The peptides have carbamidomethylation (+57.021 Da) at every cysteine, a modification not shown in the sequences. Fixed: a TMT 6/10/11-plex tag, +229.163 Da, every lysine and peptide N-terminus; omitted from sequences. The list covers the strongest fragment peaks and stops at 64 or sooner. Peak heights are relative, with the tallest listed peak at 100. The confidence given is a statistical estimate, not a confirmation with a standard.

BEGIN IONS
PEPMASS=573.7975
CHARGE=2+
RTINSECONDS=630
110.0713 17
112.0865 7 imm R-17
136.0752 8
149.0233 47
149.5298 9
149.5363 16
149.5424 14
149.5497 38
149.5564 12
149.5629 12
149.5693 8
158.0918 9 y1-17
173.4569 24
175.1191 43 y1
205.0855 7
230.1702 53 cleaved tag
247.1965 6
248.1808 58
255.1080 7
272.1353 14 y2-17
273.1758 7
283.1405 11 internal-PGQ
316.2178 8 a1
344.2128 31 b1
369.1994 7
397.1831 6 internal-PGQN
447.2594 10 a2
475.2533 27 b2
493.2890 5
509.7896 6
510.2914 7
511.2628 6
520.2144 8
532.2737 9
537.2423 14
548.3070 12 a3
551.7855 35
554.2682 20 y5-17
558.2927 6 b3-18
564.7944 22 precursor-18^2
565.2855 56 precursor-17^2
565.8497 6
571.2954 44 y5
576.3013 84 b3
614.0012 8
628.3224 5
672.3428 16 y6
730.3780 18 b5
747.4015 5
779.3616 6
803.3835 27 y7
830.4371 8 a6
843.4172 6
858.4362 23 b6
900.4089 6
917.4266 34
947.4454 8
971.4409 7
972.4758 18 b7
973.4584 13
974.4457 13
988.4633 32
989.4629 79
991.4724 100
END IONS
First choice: NMTPGQNR
Match confidence: 99%
Alternatives: -
PTMs: only the fixed ones | Chemical formula: C43[13C]4H80N15[15N]O15S | Bond coverage: 6 of 7 | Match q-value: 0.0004 | Residues the ladder does not order: P4-G5

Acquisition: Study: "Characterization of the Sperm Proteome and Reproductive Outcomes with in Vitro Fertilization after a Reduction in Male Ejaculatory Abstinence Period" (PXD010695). Species: Homo sapiens. Sample details: material: sperm from semen; clinical group: normal. Digestion protease: trypsin. Spectra were acquired by HCD fragmentation; the instrument was Orbitrap Fusion.